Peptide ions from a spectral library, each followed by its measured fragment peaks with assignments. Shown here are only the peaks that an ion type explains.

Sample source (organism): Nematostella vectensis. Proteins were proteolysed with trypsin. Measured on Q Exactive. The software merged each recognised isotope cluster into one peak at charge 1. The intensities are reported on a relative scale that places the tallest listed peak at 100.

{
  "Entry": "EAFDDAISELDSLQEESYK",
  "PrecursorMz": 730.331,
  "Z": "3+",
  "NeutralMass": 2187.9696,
  "mz_array": [173.129, 189.087, 199.071, 201.123, 217.082, 229.118, 302.098, 310.176, 378.130, 397.209, 445.191, 449.167, 526.252, 560.198, 631.235, 649.246, 655.294, 744.322, 762.330, 765.340, 766.327, 783.351, 896.433, 983.467, 1098.494, 1193.564, 1211.580, 1427.652],
  "intensity_array": [13, 13, 15, 25, 28, 14, 14, 14, 22, 41, 15, 16, 28, 39, 40, 32, 49, 17, 21, 21, 35, 79, 38, 63, 100, 15, 32, 19],
  "ann": ["int. IS-CO", "int. SE-CO", "int. SE-H2O", "int. IS", "int. SE", "int. LD", "int. DDA", "y2", "int. FDD", "y3", "int. SELD", "int. AFDD", "y4", "b5-H2O", "b6-H2O", "b6", "y5", "b7-H2O", "b7", "y6-H2O", "y6-NH3", "y6", "y7", "y8", "y9", "y10-H2O", "y10", "y12"]
}
Conf.: almost certain, 99%

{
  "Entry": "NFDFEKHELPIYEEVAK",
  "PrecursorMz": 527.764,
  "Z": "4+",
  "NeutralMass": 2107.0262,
  "mz_array": [147.113, 218.150, 234.124, 262.119, 422.156, 428.252, 446.261, 524.232, 557.292, 575.305, 580.768, 738.367, 1160.544, 1257.601],
  "intensity_array": [30, 61, 54, 30, 22, 12, 50, 12, 13, 79, 11, 100, 9, 39],
  "ann": ["y1", "y2", "a2", "b2", "int. YEE", "y4-H2O", "y4", "b8²⁺", "y5-H2O", "y5", "b9²⁺", "y6", "b9", "b10"]
}
Conf.: almost certain, 99%

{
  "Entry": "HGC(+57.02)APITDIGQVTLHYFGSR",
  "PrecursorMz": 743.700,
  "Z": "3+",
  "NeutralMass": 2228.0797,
  "mz_array": [175.119, 195.088, 201.124, 228.134, 355.117, 426.155, 466.241, 483.233, 629.304, 636.291, 737.341, 738.031, 766.363, 852.365, 879.445, 965.448, 980.495, 1022.471, 1079.568, 1150.530, 1207.623, 1264.642, 1377.728, 1593.790, 1803.934, 1874.984, 2035.012],
  "intensity_array": [13, 27, 13, 10, 14, 33, 24, 10, 44, 24, 9, 13, 100, 67, 31, 17, 100, 25, 43, 25, 10, 64, 21, 11, 49, 19, 11],
  "ann": ["y1", "b2", "int. VT", "int. QV", "b3", "b4", "y4", "b9²⁺", "y5", "b6", "b7", "precursor-NH3³⁺", "y6", "b8", "y7", "b9", "y8", "b10", "y9", "b11", "y10", "y11", "y12", "y14", "y16", "y17", "y18"]
}
Conf.: almost certain, 99%

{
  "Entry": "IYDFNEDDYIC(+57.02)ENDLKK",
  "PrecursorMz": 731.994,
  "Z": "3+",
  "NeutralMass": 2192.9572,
  "mz_array": [249.160, 275.208, 392.182, 901.898, 906.434, 1019.524, 1297.610, 1412.625, 1655.720, 1917.818],
  "intensity_array": [99, 15, 30, 31, 100, 37, 28, 19, 27, 65],
  "ann": ["a2", "y2", "b3", "y14²⁺", "y7", "y8", "y10", "y11", "y13", "y15"]
}
Conf.: almost certain, 99%